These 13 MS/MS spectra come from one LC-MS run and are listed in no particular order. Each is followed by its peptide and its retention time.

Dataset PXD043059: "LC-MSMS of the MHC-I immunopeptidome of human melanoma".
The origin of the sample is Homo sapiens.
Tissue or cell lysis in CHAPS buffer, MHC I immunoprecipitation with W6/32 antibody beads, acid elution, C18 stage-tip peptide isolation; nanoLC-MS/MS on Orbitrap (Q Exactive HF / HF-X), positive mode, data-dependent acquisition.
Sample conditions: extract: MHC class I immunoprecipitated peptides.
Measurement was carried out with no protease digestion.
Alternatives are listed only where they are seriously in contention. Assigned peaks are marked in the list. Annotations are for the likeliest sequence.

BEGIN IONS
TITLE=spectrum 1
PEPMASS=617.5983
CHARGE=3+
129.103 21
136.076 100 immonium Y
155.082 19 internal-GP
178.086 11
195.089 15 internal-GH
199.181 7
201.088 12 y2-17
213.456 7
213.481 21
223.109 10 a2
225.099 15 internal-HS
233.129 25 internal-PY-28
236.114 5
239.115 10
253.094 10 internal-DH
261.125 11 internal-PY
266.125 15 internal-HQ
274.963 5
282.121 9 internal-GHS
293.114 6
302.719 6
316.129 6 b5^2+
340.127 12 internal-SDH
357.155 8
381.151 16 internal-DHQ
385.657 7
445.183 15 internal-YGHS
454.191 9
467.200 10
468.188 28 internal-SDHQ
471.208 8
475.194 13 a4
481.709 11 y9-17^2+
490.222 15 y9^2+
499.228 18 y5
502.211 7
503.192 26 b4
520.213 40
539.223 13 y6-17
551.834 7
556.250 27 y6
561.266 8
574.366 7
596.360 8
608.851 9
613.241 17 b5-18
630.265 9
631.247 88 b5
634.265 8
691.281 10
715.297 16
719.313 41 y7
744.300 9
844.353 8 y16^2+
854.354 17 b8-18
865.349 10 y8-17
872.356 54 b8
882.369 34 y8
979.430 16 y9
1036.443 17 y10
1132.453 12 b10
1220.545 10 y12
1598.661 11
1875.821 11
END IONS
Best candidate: YSDHQPSGPYYGHSGQA 99%
Elution time: 36.6 minutes

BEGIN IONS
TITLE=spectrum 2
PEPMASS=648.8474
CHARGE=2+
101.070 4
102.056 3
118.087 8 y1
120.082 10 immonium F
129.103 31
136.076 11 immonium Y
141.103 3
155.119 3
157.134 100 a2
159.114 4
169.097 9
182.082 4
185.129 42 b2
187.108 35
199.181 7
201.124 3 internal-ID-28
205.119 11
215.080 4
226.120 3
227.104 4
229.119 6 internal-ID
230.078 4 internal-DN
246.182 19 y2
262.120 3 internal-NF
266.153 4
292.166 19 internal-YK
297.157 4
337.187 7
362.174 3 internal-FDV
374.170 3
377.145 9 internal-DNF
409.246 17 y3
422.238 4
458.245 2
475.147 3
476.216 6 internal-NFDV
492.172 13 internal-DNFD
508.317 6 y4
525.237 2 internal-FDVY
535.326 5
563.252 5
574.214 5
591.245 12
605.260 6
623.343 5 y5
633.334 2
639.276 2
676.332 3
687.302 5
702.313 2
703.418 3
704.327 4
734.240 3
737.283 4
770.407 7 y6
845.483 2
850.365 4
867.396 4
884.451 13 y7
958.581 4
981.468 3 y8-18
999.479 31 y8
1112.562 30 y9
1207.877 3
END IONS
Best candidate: AIIDNFDVYKV 99%
Elution time: 85.2 minutes

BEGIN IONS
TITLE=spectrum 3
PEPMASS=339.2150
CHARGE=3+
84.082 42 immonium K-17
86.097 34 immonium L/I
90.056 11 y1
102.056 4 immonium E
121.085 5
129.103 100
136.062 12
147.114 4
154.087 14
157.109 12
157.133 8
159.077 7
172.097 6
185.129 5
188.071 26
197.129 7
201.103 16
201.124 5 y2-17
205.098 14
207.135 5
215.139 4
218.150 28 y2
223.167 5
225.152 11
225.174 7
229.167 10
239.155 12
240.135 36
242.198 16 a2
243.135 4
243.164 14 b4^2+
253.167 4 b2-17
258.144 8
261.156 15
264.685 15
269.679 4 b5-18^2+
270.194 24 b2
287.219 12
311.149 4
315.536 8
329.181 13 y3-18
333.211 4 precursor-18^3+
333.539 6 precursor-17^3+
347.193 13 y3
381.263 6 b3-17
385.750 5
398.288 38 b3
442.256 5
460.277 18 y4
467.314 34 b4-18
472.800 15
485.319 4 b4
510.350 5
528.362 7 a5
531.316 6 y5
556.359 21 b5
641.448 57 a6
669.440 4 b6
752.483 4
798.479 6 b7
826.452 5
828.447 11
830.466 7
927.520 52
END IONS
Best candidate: RLKSAIEKA 99%
Elution time: 22.4 minutes

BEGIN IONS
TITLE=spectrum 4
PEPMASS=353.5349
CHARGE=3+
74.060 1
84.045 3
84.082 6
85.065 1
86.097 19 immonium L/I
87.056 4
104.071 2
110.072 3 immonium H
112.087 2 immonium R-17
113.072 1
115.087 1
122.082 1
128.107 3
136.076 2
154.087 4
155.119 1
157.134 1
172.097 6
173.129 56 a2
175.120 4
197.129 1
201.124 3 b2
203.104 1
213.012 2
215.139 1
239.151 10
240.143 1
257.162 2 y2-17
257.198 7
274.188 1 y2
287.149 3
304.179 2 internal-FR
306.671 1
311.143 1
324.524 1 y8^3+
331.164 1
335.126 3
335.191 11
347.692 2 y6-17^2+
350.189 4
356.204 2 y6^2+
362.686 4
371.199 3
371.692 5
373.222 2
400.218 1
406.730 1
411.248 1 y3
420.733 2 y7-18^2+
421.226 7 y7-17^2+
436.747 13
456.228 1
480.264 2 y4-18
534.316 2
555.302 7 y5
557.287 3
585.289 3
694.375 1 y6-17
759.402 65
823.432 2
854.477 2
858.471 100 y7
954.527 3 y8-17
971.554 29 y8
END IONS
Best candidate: SLFRGSHRV 99%
Elution time: 31.1 minutes

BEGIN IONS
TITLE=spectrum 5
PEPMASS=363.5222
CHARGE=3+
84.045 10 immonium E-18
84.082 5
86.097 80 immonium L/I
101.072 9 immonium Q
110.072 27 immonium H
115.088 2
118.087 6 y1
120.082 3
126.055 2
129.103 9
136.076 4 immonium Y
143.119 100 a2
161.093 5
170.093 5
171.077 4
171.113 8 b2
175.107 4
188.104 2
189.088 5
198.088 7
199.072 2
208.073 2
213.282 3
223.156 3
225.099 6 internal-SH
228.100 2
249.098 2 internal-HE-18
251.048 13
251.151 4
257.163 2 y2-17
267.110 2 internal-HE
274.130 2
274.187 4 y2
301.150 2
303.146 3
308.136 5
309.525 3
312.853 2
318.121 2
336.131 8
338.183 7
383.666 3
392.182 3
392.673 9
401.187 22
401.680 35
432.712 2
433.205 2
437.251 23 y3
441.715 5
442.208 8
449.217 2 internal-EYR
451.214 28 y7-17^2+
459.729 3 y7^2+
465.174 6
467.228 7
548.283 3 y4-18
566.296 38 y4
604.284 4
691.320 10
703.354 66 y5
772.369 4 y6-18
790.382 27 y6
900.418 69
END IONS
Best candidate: GLQSHEYRV 99%
Elution time: 37.3 minutes

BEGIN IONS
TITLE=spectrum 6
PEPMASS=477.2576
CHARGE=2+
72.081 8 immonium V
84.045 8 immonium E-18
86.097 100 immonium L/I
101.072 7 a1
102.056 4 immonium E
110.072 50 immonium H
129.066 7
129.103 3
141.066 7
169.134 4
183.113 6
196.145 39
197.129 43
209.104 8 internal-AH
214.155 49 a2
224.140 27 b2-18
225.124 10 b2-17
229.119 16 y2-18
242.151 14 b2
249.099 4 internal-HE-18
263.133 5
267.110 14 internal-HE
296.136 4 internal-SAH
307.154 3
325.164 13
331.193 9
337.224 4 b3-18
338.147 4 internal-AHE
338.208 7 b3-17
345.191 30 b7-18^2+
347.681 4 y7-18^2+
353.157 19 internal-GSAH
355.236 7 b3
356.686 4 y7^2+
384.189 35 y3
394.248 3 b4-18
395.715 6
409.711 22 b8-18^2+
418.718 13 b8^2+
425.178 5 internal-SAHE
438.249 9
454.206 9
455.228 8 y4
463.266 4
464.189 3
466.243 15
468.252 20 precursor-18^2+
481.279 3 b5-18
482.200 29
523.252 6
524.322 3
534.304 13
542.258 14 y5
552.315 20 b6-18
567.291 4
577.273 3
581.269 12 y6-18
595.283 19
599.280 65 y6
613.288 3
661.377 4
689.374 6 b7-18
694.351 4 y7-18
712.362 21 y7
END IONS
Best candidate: QLLGSAHEV 99%
Elution time: 49.9 minutes

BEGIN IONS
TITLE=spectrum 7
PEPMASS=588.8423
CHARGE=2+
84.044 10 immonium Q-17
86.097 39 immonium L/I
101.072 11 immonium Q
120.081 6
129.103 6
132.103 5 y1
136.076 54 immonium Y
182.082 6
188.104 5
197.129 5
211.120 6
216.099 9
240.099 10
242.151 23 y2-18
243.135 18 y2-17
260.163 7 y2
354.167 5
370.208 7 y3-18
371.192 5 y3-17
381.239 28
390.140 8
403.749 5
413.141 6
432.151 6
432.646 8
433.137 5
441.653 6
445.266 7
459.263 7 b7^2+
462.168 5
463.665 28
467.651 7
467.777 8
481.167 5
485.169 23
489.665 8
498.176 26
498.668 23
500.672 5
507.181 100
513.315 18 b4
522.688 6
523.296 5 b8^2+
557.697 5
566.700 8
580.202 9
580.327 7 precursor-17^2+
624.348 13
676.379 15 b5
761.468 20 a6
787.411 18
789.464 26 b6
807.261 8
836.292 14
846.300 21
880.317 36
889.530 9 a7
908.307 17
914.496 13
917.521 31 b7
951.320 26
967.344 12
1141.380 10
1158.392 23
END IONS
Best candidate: RLKDYIQQL 99%
Elution time: 61.0 minutes

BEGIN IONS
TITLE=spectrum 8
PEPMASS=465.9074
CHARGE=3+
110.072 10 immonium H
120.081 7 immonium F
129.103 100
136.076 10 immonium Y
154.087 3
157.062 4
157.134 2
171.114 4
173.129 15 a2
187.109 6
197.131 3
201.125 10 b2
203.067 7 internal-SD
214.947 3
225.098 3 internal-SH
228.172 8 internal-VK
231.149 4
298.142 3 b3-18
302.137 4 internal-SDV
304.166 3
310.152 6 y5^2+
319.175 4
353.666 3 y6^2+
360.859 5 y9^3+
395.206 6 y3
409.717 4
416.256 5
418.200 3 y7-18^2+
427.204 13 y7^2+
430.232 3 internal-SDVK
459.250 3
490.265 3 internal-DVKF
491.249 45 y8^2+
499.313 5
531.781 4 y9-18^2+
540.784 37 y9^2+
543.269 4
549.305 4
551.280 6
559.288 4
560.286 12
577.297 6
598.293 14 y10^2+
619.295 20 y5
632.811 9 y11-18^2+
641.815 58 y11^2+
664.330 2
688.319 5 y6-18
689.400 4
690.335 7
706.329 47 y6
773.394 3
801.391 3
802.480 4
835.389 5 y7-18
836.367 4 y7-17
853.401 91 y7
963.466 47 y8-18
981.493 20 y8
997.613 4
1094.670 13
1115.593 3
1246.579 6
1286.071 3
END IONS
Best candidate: ISDVKFSHSGRY 99%
Elution time: 38.4 minutes

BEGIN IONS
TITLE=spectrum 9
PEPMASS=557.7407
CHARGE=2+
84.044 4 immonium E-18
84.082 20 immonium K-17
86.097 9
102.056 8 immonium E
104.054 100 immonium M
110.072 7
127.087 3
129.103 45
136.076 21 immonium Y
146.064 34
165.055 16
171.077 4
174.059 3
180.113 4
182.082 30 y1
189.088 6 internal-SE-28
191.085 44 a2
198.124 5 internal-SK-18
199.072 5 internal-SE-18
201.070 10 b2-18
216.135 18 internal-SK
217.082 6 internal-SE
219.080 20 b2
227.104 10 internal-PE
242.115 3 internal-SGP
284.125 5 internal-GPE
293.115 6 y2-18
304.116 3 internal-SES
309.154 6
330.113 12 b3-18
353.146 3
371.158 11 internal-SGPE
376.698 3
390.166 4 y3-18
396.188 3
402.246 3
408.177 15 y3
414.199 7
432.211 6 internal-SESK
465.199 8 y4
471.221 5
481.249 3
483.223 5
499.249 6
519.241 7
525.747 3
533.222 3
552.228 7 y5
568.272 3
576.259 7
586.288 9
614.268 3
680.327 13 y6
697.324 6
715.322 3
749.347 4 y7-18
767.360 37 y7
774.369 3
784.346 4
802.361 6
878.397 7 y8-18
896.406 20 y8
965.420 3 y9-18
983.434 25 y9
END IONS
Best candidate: MSESKSGPEY 99%
Elution time: 32.0 minutes

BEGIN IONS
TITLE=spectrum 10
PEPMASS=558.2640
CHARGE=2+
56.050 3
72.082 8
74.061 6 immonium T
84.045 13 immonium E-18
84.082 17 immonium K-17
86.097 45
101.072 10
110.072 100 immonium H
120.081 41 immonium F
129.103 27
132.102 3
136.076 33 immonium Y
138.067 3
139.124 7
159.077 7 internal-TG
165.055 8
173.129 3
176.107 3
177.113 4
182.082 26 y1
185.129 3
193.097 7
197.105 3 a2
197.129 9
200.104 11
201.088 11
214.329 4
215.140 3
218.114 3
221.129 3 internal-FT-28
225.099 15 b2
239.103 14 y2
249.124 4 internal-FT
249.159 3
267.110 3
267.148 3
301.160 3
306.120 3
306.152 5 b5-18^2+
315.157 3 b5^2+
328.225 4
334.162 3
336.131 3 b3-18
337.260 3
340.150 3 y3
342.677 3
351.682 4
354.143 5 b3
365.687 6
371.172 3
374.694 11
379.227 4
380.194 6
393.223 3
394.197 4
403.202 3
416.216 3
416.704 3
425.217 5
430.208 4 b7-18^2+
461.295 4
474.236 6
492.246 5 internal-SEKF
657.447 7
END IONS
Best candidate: HSEKFFTGY 99%
Elution time: 53.0 minutes

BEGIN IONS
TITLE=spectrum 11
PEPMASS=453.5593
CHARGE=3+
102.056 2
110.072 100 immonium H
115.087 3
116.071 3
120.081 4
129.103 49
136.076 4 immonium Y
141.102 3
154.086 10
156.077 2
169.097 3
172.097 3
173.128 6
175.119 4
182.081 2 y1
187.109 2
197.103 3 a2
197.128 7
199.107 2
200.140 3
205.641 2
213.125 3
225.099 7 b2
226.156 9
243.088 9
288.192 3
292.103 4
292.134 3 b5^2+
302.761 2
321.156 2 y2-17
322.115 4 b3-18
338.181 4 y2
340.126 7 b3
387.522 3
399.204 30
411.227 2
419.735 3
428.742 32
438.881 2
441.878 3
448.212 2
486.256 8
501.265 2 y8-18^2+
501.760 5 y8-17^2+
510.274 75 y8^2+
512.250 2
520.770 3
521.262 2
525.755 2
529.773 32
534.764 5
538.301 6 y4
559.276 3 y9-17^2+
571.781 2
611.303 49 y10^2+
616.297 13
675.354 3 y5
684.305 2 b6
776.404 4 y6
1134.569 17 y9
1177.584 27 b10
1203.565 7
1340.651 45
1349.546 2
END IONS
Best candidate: HSDSRTHSLRY 99%
Elution time: 23.1 minutes

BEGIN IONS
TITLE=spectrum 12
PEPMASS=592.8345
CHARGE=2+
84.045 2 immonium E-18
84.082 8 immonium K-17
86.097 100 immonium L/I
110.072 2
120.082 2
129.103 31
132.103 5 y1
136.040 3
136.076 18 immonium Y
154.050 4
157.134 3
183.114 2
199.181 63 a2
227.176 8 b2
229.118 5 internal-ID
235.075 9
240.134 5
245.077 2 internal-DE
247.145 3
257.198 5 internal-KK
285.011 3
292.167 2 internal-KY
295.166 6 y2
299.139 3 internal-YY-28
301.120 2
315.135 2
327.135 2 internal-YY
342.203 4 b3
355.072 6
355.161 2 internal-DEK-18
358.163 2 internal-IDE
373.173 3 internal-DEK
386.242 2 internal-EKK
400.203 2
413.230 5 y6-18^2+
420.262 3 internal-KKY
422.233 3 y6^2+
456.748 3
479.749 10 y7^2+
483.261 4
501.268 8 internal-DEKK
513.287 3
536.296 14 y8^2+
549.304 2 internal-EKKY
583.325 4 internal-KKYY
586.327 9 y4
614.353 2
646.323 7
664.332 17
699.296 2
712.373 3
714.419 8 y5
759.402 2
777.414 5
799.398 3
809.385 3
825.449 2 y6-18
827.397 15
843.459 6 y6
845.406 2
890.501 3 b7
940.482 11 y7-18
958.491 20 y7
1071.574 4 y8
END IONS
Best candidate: IIDEKKYYL 99%
Elution time: 55.5 minutes

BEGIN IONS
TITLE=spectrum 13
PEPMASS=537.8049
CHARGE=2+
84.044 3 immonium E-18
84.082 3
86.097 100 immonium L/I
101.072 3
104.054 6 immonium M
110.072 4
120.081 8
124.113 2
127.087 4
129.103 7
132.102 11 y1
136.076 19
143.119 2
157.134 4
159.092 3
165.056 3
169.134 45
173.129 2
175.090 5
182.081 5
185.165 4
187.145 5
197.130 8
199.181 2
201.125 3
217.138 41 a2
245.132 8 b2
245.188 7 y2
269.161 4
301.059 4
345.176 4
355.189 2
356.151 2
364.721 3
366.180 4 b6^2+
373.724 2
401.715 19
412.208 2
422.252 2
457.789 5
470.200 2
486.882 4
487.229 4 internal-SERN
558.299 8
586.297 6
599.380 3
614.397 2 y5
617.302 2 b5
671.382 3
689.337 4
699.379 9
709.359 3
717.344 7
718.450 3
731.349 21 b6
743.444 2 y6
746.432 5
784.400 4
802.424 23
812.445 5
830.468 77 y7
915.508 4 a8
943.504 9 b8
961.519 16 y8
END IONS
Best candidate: IMSERNVLL 99%
Elution time: 66.9 minutes